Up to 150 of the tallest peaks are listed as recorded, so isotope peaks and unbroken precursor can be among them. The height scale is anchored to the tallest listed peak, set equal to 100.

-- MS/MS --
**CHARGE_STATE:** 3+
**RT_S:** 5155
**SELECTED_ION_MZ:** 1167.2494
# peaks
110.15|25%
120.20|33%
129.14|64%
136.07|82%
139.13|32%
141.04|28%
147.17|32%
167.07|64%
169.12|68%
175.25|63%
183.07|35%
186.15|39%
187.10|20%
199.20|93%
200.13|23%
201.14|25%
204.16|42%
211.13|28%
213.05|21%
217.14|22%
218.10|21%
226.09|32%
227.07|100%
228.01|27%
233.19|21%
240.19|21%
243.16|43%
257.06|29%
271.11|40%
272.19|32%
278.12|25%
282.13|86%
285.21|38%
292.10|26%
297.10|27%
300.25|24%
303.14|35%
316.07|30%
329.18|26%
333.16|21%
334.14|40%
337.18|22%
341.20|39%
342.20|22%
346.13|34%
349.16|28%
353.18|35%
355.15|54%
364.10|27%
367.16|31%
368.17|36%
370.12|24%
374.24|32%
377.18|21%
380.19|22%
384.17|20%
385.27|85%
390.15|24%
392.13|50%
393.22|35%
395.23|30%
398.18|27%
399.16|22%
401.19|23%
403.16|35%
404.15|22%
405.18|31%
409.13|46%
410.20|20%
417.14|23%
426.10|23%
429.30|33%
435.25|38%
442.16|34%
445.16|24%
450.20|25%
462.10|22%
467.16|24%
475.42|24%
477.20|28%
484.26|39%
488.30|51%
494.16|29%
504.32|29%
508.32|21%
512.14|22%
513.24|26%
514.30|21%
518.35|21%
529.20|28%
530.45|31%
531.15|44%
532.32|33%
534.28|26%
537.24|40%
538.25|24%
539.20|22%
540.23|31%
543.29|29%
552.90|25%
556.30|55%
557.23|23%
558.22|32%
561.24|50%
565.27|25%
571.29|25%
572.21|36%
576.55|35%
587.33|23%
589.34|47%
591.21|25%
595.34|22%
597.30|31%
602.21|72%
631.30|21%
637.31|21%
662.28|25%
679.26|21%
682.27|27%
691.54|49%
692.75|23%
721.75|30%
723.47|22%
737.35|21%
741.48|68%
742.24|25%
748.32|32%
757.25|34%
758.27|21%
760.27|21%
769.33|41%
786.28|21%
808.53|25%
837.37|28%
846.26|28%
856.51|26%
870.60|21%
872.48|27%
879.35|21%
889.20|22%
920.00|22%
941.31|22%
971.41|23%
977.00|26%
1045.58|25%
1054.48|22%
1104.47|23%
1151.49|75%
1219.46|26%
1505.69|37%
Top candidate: (-17.03)-QAYGQALAM(+15.99)YHGQTYQIAPEQPLGDATIVPIR
Estimated confidence: 90%
Not ruled out: none in contention
Chemical formula: C157H239N41O48S; Monoisotopic mass: 3498.7242 Da; Share of listed intensity explained: 17%; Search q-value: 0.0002; Neutral mass: 3498.726 Da
What each peak is: Imm-H (110.15) | Imm-Y (136.07) | y1 (175.25) | b2 (183.07) | b3 (346.13) | y3-H2O (367.16) | y3 (385.27) | b4 (403.16) | y4 (484.26) | b5-H2O (513.24) | b5 (531.15) | y5 (597.30) | b6 (602.21) | b14++ (760.27) | y7 (769.33) | b8 (786.28) | y9 (941.31) | y10 (1054.48) | y11 (1151.49) | y14 (1505.69)

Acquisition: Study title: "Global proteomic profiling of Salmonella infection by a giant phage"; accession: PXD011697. Biological source: Salmonella phage SPN3US. Cells pelleted, boiled in SDS buffer, separated on 12% SDS-PAGE, each lane cut into six slices, reduced (TCEP), alkylated (iodoacetamide), trypsin digested in gel; HPLC-ESI-MS/MS on Orbitrap Fusion Lumos. The sample: material: cells; medium: M9CA medium with glucose. Digestion was done with trypsin. Acquired on Orbitrap Fusion Lumos. Fragment tolerance: 0.5 m/z.